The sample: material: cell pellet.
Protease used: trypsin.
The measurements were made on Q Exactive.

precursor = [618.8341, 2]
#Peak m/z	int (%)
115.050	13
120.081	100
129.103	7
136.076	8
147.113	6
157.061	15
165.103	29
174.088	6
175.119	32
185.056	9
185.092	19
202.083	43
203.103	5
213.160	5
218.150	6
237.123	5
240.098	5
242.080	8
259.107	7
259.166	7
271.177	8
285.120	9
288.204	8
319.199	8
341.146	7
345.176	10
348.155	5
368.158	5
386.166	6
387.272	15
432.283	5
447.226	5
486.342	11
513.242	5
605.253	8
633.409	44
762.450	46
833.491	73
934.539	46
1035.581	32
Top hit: SNTTAEFVVIR
Chance of being right: 0.99
Lower-ranked matches: none in contention
Modifications: none
Elemental formula: C54H89N15O18
Precursor mass error: +2.1 ppm
Share of listed intensity explained: 76%
Bond coverage: 9 of 10
Protein: Peptidase Do (HMPREF9195_00535, A0AA87NSB3)
Residues: 374-384
Neutral mass: 1235.654 Da
Order not fixed by the main ion series: S1-N2
Assignments: 175.12 y1 | 288.20 y2 | 387.27 y3 | 486.34 y4 | 633.41 y5 | 762.45 y6 | 833.49 y7 | 934.54 y8 | 1035.58 y9 | 202.08 b2 | 271.18 y2-NH3 | 185.06 b2-NH3 | 285.12 b3-H2O | 386.17 b4-H2O | 174.09 a2 | 185.09 int TT-H2O | 203.10 int TT | 213.16 int VI | 348.16 int AEF | 447.23 int AEFV | 120.08 Imm-F